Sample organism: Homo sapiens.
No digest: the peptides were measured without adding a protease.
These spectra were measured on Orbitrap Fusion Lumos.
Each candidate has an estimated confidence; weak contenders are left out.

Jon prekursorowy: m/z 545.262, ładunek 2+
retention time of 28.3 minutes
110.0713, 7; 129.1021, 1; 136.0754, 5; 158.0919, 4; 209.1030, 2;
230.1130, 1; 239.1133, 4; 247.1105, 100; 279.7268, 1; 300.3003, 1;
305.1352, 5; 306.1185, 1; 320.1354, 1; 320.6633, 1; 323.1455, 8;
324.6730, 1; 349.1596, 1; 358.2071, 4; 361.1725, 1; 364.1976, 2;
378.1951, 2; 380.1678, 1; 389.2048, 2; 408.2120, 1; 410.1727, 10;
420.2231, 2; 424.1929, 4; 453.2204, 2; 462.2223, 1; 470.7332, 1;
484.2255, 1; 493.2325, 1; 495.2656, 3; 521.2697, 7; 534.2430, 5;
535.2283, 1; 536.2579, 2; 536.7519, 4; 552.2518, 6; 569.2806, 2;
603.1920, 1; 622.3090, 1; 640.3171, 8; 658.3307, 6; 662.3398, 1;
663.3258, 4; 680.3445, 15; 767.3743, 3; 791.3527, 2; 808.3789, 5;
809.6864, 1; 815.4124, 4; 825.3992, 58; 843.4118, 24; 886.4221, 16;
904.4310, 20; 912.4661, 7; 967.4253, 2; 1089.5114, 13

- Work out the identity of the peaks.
  247.1105: y2, 410.1727: y3, 767.3743: y6, 904.4310: y7, 323.1455: b3, 424.1929: b4, 552.2518: b5, 680.3445: b6, 843.4118: b7, 470.7332: b8^2, 886.4221: y7-H2O, 305.1352: b3-H2O, 306.1185: b3-NH3, 534.2430: b5-H2O, 535.2283: b5-NH3, 662.3398: b6-H2O, 663.3258: b6-NH3, 825.3992: b7-H2O, 462.2223: b8-NH3^2, 158.0919: a2, 815.4124: a7, 536.2579: precursor-H2O^2, 536.7519: precursor-NH3^2, 1089.5114: precursor, 209.1030: internal-AH, 230.1130: internal-TQ, 239.1133: internal-HT, 358.2071: internal-TQK, 420.2231: internal-QKY, 495.2656: internal-HTQK, 521.2697: internal-TQKY, 110.0713: imm(H), 136.0754: imm(Y)

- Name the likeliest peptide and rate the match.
  NAHTQKYPM (0.99)

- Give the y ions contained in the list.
  y2, y3, y6 and y7.

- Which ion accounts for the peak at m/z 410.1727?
  m/z 410.1727 is labelled y3, which refers to the last 3 residues (YPM), charge 1+.

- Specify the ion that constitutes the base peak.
  That's y2 at m/z 247.1105, in other words the last 2 residues (PM), charge 1+.

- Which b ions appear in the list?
  b3, b4, b5, b6, b7 and b8.